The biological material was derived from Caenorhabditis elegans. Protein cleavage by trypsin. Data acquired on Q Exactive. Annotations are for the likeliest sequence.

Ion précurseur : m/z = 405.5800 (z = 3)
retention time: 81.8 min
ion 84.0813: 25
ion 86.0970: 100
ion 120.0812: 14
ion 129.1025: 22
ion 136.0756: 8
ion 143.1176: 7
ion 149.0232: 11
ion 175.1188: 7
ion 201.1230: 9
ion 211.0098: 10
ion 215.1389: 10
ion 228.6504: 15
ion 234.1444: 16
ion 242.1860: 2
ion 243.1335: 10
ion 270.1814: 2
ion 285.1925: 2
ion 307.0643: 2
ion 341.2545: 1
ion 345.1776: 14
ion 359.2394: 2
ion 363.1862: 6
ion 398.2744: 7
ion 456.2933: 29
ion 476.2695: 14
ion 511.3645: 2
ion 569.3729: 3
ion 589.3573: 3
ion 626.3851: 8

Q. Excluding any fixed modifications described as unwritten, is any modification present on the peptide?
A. No, none to report.

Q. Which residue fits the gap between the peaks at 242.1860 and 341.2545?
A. The gap is 99.0685, which matches valine (V), residue mass 99.0684.

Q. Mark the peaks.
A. y_2 (234.1444); y_3 (363.1862); y_4 (476.2695); y_5 (589.3573); b_2 (242.1860); b_3 (341.2545); b_4 (398.2744); b_5 (511.3645); b_6 (626.3851); y_1-H2O (129.1025); y_3-H2O (345.1776); IE-CO internal (215.1389); IE internal (243.1335); IVG internal (270.1814); imm. K-NH3 (84.0813); imm. L/I (86.0970)

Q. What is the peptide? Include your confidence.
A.
#1 KIVGIDLIESK | 0.90

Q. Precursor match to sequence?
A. -8.2 ppm, based on a calculated m/z of 405.5833.

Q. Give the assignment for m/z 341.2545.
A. m/z 341.2545 = b_3; the first 3 residues (KIV), charge 1+.

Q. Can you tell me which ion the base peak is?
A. At m/z 86.0970 the ion is imm. L/I, which denotes the immonium ion of leucine or isoleucine.